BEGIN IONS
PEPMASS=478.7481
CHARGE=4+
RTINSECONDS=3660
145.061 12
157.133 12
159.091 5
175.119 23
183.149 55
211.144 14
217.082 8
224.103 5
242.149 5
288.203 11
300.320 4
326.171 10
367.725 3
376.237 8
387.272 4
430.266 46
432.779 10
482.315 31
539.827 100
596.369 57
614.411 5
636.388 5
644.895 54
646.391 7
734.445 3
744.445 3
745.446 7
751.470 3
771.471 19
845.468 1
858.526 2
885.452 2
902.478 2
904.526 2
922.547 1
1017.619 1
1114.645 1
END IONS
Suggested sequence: DEGSKAFFKGAWSNVLR
Probability: 90%
Not ruled out: -
Modified residues: none | Mass error: -0.3 ppm | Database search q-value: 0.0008 | Taxon: Mus musculus | Neutral mass: 1910.963 Da | Order not shown by the fragments: D1-K9, A11-N14
Ions assigned: immonium W at 159.091, y1 at 175.119, a2 at 217.082, y2 at 288.203, y3 at 387.272, y7 at 845.468, y8-NH3 at 885.452, y8 at 902.478

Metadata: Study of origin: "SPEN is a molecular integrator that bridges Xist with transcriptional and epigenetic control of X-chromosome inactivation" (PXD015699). The sample was taken from Mus musculus. Sample details: material: nuclear extract; extract: GFP-trap immunoprecipitate. Digestion: trypsin. Instrument = Q Exactive HF-X; fragmentation = HCD.